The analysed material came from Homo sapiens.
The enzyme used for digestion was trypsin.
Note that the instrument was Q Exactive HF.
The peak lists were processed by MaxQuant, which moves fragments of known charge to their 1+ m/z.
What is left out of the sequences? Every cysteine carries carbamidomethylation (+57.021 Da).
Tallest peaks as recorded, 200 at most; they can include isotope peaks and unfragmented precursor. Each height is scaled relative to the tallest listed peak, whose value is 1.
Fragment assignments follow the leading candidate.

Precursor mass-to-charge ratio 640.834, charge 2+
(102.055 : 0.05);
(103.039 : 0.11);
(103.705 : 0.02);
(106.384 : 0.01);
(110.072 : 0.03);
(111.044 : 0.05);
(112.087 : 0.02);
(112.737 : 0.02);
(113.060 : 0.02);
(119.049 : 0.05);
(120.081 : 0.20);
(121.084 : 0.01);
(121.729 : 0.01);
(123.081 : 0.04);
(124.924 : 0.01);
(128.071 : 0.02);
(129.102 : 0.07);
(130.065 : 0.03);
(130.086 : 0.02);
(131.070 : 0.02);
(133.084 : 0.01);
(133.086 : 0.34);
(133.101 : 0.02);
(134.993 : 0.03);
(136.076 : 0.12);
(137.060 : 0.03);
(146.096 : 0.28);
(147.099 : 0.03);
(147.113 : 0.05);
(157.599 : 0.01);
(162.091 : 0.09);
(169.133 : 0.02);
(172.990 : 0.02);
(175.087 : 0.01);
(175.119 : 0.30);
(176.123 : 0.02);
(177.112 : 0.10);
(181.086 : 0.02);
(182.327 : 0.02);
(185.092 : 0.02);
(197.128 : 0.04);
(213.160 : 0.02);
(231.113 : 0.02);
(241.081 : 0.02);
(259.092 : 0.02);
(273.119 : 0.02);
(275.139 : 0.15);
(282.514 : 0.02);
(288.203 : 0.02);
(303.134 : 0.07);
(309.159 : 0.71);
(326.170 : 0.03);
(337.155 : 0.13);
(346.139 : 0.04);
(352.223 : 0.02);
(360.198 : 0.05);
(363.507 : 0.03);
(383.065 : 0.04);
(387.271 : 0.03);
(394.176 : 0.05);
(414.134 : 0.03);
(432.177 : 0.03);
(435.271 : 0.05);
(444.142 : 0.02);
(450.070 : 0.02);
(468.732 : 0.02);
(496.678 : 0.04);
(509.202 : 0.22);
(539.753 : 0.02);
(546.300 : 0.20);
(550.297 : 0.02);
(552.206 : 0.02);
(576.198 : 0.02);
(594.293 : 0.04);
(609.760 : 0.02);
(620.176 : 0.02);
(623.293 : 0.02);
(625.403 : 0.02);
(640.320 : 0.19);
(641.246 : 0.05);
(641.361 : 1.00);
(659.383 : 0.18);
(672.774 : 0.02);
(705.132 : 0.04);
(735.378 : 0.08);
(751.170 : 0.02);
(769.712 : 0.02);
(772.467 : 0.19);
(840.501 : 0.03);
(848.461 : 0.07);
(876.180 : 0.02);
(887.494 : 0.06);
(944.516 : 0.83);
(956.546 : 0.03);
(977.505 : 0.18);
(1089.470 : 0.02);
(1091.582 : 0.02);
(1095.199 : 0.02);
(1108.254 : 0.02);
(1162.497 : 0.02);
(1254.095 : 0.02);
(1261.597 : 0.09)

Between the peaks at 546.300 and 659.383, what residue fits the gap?
The gap comes to 113.083. The residue that fits is leucine or isoleucine (L/I), residue mass 113.084.

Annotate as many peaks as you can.
175.119  y1
360.198  y3
546.300  y5
659.383  y6
772.467  y7
887.494  y8
944.516  y9
1091.582  y10
337.155  b2
394.176  b3
509.202  b4
735.378  b6
162.091  a1
309.159  a2
112.087  immonium R-NH3
120.081  immonium F
136.076  immonium Y
121.084  immonium F M+1
176.123  y1 M+1

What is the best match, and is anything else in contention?
(+26.02)-YFGDIISVGQR (highly likely)